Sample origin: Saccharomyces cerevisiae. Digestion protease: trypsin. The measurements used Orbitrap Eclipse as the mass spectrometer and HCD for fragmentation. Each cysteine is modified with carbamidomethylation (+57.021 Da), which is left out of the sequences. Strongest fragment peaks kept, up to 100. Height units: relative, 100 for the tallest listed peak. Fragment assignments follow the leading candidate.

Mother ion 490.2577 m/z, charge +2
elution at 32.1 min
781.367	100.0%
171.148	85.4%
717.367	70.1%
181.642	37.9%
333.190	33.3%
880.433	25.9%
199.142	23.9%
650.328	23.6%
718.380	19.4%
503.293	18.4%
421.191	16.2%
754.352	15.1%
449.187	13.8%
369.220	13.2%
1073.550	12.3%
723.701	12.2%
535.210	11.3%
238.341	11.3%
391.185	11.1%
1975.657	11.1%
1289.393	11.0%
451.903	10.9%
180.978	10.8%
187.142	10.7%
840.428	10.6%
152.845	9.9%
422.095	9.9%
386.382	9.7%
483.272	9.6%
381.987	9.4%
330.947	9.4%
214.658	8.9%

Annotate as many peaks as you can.
y2 +WK at 333.19, y4 +AV at 503.29, y5 +M[Oxidation] at 650.33, y6 +M at 781.37, y6 2+ at 391.19, y7 +V at 880.43, b2 +VV at 199.14, y6-CH4SO at 717.37, a2 at 171.15, internal-VMM[Oxidation]A at 449.19

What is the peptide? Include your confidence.
VVMM[Oxidation]AVWK (prob. 0.99)

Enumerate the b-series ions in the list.
b2.